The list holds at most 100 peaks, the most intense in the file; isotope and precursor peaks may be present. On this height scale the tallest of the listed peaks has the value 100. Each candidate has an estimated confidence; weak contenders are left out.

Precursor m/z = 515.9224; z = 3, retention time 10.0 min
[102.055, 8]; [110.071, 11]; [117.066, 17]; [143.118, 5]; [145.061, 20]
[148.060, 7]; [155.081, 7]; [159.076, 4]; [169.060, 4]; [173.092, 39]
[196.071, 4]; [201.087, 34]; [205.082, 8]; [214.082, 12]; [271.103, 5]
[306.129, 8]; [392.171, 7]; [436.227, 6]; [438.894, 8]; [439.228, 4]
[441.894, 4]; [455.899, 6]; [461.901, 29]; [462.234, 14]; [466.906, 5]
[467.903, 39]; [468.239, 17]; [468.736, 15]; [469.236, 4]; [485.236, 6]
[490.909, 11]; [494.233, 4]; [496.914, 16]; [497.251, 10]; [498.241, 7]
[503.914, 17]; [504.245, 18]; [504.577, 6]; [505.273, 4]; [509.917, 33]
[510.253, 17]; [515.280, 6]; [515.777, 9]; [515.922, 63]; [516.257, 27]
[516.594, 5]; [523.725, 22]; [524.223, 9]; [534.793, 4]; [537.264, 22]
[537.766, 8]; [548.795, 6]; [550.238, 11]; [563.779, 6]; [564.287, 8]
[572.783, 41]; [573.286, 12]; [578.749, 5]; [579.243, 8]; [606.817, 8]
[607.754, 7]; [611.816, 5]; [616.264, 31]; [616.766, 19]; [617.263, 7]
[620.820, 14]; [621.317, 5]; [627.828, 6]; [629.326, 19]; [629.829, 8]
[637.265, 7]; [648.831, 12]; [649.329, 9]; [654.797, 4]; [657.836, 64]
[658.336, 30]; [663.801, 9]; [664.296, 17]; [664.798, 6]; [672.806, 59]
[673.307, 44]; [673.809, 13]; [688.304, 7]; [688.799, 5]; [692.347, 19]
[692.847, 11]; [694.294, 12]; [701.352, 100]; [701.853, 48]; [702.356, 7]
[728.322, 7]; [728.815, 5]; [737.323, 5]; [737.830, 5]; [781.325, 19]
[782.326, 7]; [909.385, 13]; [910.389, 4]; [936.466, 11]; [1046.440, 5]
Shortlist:
#1 GSSGLAHHRLSHTGE, probability 0.99
Monoisotopic mass: 1544.7444 Da | Precursor mass error: +0.6 ppm | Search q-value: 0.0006 | Precursor neutral mass: 1544.745 Da | Cleavage: one end was not made by the enzyme | Residues whose order the peaks leave open: H8-H12
Peak annotations:
y13²⁺ 701.352
y12²⁺ 657.836
prec³⁺ 515.922
y13²⁺+i 701.853
y10²⁺ 572.783
y13³⁺ 467.903
prec-H2O³⁺ 509.917
y12²⁺+i 658.336
prec³⁺+i 516.257
y9²⁺ 537.264
b2 145.061
y13-H2O²⁺ 692.347
y11²⁺ 629.326
prec-H2O³⁺+i 510.253
y13³⁺+i 468.239
a2 117.066
y14³⁺ 496.914
b12²⁺ 620.820
y12-H2O²⁺ 648.831
b3-H2O 214.082
y10²⁺+i 573.286
y13-H2O²⁺+i 692.847
imm H 110.071
y8 936.466
y14³⁺+i 497.251
y12-H2O²⁺+i 649.329
y11²⁺+i 629.829
y2 205.082
y10-H2O²⁺+i 564.287
y9²⁺+i 537.766
y3 306.129
imm E 102.055
y12³⁺ 438.894
y13²⁺+2i 702.356
y1 148.060
y10-H2O²⁺ 563.779
b12-H2O²⁺ 611.816
prec³⁺+2i 516.594
b12²⁺+i 621.317
b4-H2O 271.103
TG internal 159.076
LSHT internal 439.228

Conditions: Sample details: run type: standard; material: synthetic tryptic peptide pool. Run on Orbitrap Fusion ETD, fragmented with HCD. These are synthetic peptides, not a digest.